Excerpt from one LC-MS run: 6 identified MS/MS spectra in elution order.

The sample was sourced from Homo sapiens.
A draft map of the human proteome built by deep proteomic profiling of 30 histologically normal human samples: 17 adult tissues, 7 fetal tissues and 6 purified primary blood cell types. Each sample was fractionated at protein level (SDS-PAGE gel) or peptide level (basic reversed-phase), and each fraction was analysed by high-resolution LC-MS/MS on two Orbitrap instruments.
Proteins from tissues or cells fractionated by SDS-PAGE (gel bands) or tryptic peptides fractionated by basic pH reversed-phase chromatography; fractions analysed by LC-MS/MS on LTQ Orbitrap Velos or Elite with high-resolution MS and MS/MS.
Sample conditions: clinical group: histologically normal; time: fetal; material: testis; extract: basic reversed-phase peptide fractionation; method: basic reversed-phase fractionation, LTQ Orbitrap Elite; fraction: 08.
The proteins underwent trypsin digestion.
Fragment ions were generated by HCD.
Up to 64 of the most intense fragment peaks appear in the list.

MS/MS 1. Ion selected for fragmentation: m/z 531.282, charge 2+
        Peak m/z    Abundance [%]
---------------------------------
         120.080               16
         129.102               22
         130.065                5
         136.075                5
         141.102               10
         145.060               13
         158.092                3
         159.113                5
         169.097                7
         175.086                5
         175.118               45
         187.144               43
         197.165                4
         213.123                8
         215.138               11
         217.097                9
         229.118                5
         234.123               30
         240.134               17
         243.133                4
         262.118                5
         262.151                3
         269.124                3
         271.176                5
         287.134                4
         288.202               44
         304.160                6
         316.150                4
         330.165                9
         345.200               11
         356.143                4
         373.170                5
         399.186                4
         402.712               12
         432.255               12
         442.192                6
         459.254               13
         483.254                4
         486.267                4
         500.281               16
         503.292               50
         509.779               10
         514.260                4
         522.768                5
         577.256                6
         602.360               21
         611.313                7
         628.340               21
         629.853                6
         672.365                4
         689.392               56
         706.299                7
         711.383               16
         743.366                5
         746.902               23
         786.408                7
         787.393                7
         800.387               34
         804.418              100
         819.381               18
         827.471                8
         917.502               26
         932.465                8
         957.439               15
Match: (+43.01)-TLDSVAKER, 99%
Chemical formula: C43H76N14O17
Monoisotopic mass: 1060.5513 Da
Backbone bonds with an ion: 8 of 8
Protein match: Prelamin-A/C (LMNA, P02545)
Observed mass: 1060.549 Da
Order not fixed by the main ion series: none
Matched peaks: 145.060 b1 | 158.092 y1-NH3 | 175.118 y1 | 229.118 int LD | 240.134 b2-H2O | 287.134 y2-NH3 | 304.160 y2 | 316.150 int LDS | 345.200 y6++ | 373.170 b3 | 402.712 y7++ | 432.255 y3 | 442.192 b4-H2O | 459.254 y8++ | 486.267 y4-NH3 | 503.292 y4 | 522.768 precursor-NH3++ | 602.360 y5 | 672.365 y6-NH3 | 689.392 y6 | 786.408 y7-H2O | 787.393 y7-NH3 | 804.418 y7 | 917.502 y8

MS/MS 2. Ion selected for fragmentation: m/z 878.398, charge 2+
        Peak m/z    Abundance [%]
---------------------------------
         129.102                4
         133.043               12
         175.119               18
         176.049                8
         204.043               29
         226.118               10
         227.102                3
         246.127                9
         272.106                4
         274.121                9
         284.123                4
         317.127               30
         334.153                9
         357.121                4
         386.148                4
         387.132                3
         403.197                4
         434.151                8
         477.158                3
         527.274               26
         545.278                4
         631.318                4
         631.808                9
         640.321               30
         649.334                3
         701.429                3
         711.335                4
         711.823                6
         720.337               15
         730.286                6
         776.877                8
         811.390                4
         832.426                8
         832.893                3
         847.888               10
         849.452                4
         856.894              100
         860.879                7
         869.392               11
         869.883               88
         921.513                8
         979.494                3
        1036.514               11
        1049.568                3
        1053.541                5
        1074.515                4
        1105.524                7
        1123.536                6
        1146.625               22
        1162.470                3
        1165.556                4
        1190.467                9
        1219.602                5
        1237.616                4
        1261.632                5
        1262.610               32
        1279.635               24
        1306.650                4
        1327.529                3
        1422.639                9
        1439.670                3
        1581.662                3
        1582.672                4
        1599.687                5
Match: (+43.01)-C(+57.02)LC(+57.02)PEGFSLSSSGRR, 99%
Chemical formula: C70H114N24O25S2
Monoisotopic mass: 1754.7828 Da
Backbone bonds with an ion: 7 of 14
Protein match: Fibrillin-1 (FBN1, P35555)
Observed mass: 1754.781 Da
Order not fixed by the main ion series: P4-E5, G6-F7, S8-L9, S10-R14
Matched peaks: 133.043 imm(C(cam)) | 175.119 y1 | 176.049 a1 | 204.043 b1 | 227.102 int PE | 246.127 int LC(+57.02)-CO | 274.121 int LC(+57.02) | 284.123 int PEG | 317.127 b2 | 387.132 int C(+57.02)PE | 477.158 b3 | 527.274 y10++ | 545.278 y5-NH3 | 631.808 y12-NH3++ | 640.321 y12++ | 649.334 y6 | 711.335 y13-H2O++ | 711.823 y13-NH3++ | 720.337 y13++ | 776.877 y14++ | 832.426 y8-NH3 | 849.452 y8 | 869.392 precursor-H2O++ | 869.883 precursor-NH3++ | 979.494 y9-NH3 | 1036.514 y10-NH3 | 1053.541 y10 | 1165.556 y11-NH3 | 1261.632 y12-H2O | 1262.610 y12-NH3 | 1279.635 y12 | 1422.639 y13-NH3 | 1439.670 y13 | 1581.662 b14 | 1582.672 b14 isotope

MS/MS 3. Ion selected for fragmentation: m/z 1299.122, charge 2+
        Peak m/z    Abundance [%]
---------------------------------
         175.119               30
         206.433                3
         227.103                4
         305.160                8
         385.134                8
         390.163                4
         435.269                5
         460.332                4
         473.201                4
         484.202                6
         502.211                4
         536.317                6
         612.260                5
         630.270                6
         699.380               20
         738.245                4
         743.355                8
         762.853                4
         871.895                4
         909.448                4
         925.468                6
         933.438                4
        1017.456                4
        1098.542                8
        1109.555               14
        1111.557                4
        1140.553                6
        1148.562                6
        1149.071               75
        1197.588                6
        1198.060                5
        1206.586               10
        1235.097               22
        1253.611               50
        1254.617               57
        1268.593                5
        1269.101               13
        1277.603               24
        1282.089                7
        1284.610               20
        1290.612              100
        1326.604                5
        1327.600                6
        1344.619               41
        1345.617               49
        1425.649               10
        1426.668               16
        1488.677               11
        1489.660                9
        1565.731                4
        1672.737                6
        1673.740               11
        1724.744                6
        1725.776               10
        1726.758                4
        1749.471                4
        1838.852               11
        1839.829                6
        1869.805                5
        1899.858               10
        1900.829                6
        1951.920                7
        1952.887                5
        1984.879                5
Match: EGDTVQLLC(+57.02)RGDGSPSPEYTLFR, 99%
Chemical formula: C111H173N31O39S
Monoisotopic mass: 2596.2228 Da
Backbone bonds with an ion: 12 of 22
Protein match: Basal cell adhesion molecule (BCAM, P50895)
Observed mass: 2596.229 Da
Order not fixed by the main ion series: E1-D3, T4-V5, L8-R10, G11-D12, G13-S14, P15-S16, P17-E18, L21-F22
Matched peaks: 175.119 y1 | 227.103 int PE | 305.160 y2-NH3 | 385.134 b4-H2O | 390.163 int PEY | 435.269 y3 | 484.202 b5-H2O | 502.211 b5 | 536.317 y4 | 612.260 b6-H2O | 630.270 b6 | 699.380 y5 | 743.355 b7 | 925.468 y7 | 1109.555 y9 | 1148.562 y20++ | 1253.611 y11 | 1254.617 y11 isotope | 1290.612 precursor-NH3++ | 1326.604 b12-H2O | 1327.600 b12-NH3 | 1344.619 b12 | 1345.617 b12 isotope | 1425.649 y13 | 1488.677 b14 | 1672.737 b16 | 1673.740 b16 isotope | 1724.744 y15-NH3

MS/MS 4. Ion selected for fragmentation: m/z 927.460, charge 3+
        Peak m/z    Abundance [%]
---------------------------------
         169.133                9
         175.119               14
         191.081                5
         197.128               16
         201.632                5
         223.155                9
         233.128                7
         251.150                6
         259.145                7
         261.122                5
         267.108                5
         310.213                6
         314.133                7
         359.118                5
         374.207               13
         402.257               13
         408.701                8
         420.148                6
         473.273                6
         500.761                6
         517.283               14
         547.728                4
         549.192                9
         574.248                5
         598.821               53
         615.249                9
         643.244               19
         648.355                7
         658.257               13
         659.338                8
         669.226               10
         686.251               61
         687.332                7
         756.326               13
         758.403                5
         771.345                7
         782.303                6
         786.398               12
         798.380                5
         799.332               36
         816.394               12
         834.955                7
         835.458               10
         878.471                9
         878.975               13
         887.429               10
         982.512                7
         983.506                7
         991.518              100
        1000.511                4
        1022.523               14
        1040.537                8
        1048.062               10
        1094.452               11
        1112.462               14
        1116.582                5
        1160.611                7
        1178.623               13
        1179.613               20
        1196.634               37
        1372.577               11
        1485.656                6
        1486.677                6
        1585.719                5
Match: (+43.01)-FNDEHIPESPYLVPVIAPSDDARR, 99%
Chemical formula: C123H186N34O40
Monoisotopic mass: 2779.3566 Da
Backbone bonds with an ion: 16 of 23
Protein match: Filamin-B (FLNB, O75369)
Observed mass: 2779.358 Da
Order not fixed by the main ion series: N2-D3, P7-E8, P10-Y11, P14-V15, P18-D20, A22-R23
Matched peaks: 169.133 int VP-CO | 175.119 y1 | 191.081 b1 | 197.128 int VP | 201.632 y3++ | 223.155 int HI-CO | 233.128 int PY-CO | 251.150 int HI | 259.145 y4++ | 261.122 int PY | 267.108 int EH | 310.213 int LVP | 314.133 int PES | 359.118 int NDE | 374.207 int PYL | 402.257 y3 | 408.701 y7++ | 420.148 b3 | 473.273 int PYLV | 500.761 y9++ | 517.283 y4 | 547.728 b9-H2O++ | 549.192 b4 | 574.248 int PESPY | 598.821 y11++ | 648.355 y12++ | 658.257 a5 | 669.226 b5-NH3 | 686.251 b5 | 687.332 int PESPYL | 771.345 a6 | 782.303 b6-NH3 | 798.380 y7-H2O | 799.332 b6 | 816.394 y7 | 834.955 y15++ | 835.458 y15++ isotope | 878.471 y16++ | 878.975 y16++ isotope | 887.429 y8 | 982.512 y9-H2O | 991.518 y18++ | 1000.511 y9 | 1048.062 y19++ | 1094.452 b9-H2O | 1112.462 b9 | 1116.582 y20++ | 1178.623 y11-H2O | 1179.613 y11-NH3 | 1196.634 y11 | 1372.577 b11 | 1485.656 b12

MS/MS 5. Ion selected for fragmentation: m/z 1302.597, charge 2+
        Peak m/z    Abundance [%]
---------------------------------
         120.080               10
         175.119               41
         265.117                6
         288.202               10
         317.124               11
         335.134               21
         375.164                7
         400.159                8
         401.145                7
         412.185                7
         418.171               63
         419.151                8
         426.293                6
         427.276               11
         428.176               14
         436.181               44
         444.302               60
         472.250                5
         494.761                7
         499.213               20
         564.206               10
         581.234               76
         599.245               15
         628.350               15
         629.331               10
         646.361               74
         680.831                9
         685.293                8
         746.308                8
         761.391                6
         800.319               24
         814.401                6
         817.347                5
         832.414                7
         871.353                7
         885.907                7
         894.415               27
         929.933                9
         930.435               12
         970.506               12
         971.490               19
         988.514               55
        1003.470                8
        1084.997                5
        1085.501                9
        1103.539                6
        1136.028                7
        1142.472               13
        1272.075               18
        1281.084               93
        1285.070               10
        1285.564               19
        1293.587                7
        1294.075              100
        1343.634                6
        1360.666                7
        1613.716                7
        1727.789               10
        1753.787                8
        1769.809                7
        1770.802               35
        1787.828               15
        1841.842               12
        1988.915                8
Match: (+43.01)-GSFTYFAPSNEAWDNLDSDIRR, 99%
Chemical formula: C114H162N32O39
Monoisotopic mass: 2603.1677 Da
Backbone bonds with an ion: 12 of 21
Protein match: Periostin (POSTN, Q15063)
Observed mass: 2603.179 Da
Order not fixed by the main ion series: G1-F3, P8-E11, A12-W13, N15-L16, S18-D19, I20-R21
Matched peaks: 120.080 imm(F) | 175.119 y1 | 265.117 int TY | 317.124 b3-H2O | 335.134 b3 | 412.185 int FTY | 418.171 b4-H2O | 426.293 y3-H2O | 427.276 y3-NH3 | 428.176 int PSNE | 436.181 b4 | 444.302 y3 | 472.250 int SDIR | 499.213 int SFTY | 581.234 b5-H2O | 599.245 b5 | 628.350 y5-H2O | 629.331 y5-NH3 | 646.361 y5 | 680.831 y11++ | 685.293 int PSNEAW | 746.308 b6 | 761.391 y6 | 817.347 b7 | 885.907 y15-NH3++ | 894.415 y15++ | 929.933 y16++ | 930.435 y16++ isotope | 970.506 y8-H2O | 971.490 y8-NH3 | 988.514 y8 | 1003.470 y17++ | 1084.997 y18++ | 1085.501 y18++ isotope | 1103.539 y9 | 1293.587 precursor-H2O++ | 1294.075 precursor-NH3++ | 1343.634 y11-NH3 | 1360.666 y11 | 1769.809 y15-H2O | 1770.802 y15-NH3 | 1787.828 y15 | 1841.842 y16-NH3 | 1988.915 y17-NH3

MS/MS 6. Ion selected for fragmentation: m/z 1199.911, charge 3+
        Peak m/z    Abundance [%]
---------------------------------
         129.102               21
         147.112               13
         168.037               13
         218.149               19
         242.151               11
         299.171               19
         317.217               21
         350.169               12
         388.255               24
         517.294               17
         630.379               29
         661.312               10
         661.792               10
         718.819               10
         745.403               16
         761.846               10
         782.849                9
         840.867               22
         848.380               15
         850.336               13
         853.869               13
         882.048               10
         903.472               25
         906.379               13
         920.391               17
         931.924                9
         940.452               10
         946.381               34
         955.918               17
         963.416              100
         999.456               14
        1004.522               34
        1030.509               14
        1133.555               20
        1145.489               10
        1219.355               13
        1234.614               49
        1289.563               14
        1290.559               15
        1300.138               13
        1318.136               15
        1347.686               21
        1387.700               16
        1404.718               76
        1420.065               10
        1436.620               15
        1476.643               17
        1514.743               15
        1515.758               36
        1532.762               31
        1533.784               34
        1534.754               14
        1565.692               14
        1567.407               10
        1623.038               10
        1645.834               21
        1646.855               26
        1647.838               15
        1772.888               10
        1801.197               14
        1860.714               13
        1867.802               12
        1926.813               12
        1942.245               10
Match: (+43.01)-DEKERFDPTQFQDC(+57.02)IIQGLTETGTDLEAVAK, 98%
Chemical formula: C153H241N41O57S
Monoisotopic mass: 3596.6941 Da
Backbone bonds with an ion: 21 of 30
Protein match: eIF5-mimic protein 2 (BZW1, Q7L1Q6)
Observed mass: 3596.711 Da
Order not fixed by the main ion series: D1-F6, P8-Q10, D13-C14, G23-T24
Matched peaks: 129.102 y1-H2O | 147.112 y1 | 218.149 y2 | 299.171 int IQG | 317.217 y3 | 388.255 y4 | 517.294 y5 | 630.379 y6 | 718.819 b11++ | 745.403 y7 | 782.849 b12++ | 848.380 b6 | 903.472 y9 | 920.391 b14++ | 946.381 b7-NH3 | 963.416 b7 | 1004.522 y10 | 1133.555 y11 | 1234.614 y12 | 1289.563 b10 | 1290.559 b10 isotope | 1318.136 y24++ | 1347.686 y13 | 1387.700 y14-NH3 | 1404.718 y14 | 1436.620 b11 | 1514.743 y15-H2O | 1515.758 y15-NH3 | 1532.762 y15 | 1645.834 y16